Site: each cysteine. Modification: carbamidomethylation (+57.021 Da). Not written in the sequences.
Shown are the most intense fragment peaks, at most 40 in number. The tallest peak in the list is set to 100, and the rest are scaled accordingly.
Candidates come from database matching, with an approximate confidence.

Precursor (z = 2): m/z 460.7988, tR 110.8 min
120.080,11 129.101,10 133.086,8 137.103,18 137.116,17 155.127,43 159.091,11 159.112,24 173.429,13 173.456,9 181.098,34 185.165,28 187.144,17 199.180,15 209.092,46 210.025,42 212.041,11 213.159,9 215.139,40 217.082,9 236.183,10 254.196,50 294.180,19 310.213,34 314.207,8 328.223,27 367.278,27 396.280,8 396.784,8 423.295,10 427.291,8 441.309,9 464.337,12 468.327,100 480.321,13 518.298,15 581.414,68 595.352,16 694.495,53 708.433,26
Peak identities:
155.127	y1 +K[+8.0142]
254.196	y2 +V
367.278	y3 +L
468.327	y4 +T
581.414	y5 +L
694.495	y6 +L
396.280	y7^2 +P
137.116	y1-H2O
236.183	y2-H2O
209.092	b2-H2O
185.165	internal-LV-CO
187.144	internal-LT-CO
213.159	internal-LV
215.139	internal-LT
310.213	internal-LLT-H2O
314.207	internal-TLV
328.223	internal-LLT
427.291	internal-LTLV
441.309	internal-LLTL
Sequence: EPLLTLVK[+8.0142], very high, 99%
Modifications: a heavy SILAC label on K8; Monoisotopic mass: 919.5834 Da; Share of listed intensity explained: 64%; From protein: 26S proteasome non-ATPase regulatory subunit 2 (PSMD2, Q13200); Observed mass: 919.583 Da; Residues whose order the peaks leave open: none

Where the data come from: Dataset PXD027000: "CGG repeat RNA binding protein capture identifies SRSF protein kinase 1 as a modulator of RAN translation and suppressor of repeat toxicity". The sample originates from Homo sapiens. Sample conditions: strain: HEK293T; material: cells; extract: FLAG pull-down of PP7-tagged RNA. The enzyme used for digestion was trypsin. Fragmentation: HCD; instrument: Orbitrap Fusion.